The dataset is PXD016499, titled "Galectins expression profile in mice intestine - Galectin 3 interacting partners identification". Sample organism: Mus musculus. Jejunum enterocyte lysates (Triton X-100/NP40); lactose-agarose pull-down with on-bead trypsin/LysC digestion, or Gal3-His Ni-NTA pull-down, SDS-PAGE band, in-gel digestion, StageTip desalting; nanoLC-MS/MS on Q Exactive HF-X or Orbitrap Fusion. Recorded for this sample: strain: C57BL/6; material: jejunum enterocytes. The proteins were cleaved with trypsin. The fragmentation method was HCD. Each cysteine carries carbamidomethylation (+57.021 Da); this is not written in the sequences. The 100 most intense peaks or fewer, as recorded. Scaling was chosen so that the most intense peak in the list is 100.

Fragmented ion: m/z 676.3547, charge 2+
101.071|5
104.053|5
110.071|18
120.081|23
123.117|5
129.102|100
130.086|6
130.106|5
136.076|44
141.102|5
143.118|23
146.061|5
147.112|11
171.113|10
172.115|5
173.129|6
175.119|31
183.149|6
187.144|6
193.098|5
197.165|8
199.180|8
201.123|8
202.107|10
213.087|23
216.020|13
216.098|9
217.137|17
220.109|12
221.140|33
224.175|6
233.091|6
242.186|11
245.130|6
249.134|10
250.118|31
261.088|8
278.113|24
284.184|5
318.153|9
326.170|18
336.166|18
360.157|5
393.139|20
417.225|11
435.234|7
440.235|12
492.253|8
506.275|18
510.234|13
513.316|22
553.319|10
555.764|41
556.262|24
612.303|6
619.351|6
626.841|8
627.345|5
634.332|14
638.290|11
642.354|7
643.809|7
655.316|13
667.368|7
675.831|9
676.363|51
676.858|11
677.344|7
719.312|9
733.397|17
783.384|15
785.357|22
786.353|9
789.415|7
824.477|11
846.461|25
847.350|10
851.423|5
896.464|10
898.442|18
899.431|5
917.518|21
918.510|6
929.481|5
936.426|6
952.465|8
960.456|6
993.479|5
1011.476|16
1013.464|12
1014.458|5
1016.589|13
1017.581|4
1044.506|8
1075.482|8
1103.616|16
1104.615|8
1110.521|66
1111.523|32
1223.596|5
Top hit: KLPDIFQGYDR
ID confidence: near certain, 99%
Competing matches: none
Calculated monoisotopic mass: 1350.6932 Da; Mass error: +1.2 ppm; Explained intensity: 28%; Backbone bonds with an ion: 8 of 10; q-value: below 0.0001
Peak assignments:
- 175.119: y1
- 510.234: y4
- 638.290: y5
- 785.357: y6
- 898.442: y7
- 1013.464: y8
- 1110.521: y9
- 555.764: y9++
- 1223.596: y10
- 612.303: y10++
- 242.186: b2
- 224.175: b2-H2O
- 326.170: int. LPD
- 101.071: imm(Q)
- 120.081: imm(F)
- 136.076: imm(Y)
- 556.262: y9++ 13C
- 1111.523: y9 13C